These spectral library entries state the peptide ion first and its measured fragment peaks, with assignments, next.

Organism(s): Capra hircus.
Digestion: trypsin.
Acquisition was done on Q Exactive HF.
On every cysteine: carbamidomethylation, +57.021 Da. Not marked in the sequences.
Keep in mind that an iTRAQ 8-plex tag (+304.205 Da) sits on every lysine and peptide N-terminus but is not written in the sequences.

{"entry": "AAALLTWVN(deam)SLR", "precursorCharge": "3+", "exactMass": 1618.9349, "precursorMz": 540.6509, "Mz": [112.306,129.066,130.065,132.081,141.093,147.109,152.107,158.093,159.092,164.416,170.061,171.240,171.542,173.129,175.119,187.088,199.181,201.124,201.182,203.184,213.139,215.139,219.194,225.101,227.431,228.585,258.160,260.139,271.177,288.136,288.206,305.210,375.235,376.245,401.219,419.288,447.284,473.236,490.257,490.330,517.315,518.320,518.419,572.307,589.332,603.408,631.405,744.484,775.412,802.521,827.525,828.514,831.867,876.459,1508.376], "i": [2,4,12,8,3,5,3,9,56,2,4,3,2,7,27,5,3,5,4,3,3,4,2,3,13,3,4,11,5,7,3,4,55,43,3,6,53,9,43,7,3,100,6,3,29,7,46,6,10,3,5,4,3,10,3], "ann": ["","","","","","","","y(1)-NH3","immonium W","","","","","internal SL-CO","y(1)","","","internal SL","","","","internal LT","","","","","","internal TW-CO","y(2)-NH3","internal TW","y(2)","whole tag","y(3)","b(1)","internal LTW","a(2)","b(2)","y(4)-NH3","y(4)","a(3)","","b(3)","","y(5)-NH3","y(5)","a(4)","b(4)","b(5)","y(6)","","b(6)-H2O","","","y(7)",""]}
Assignment confidence: confident, 99%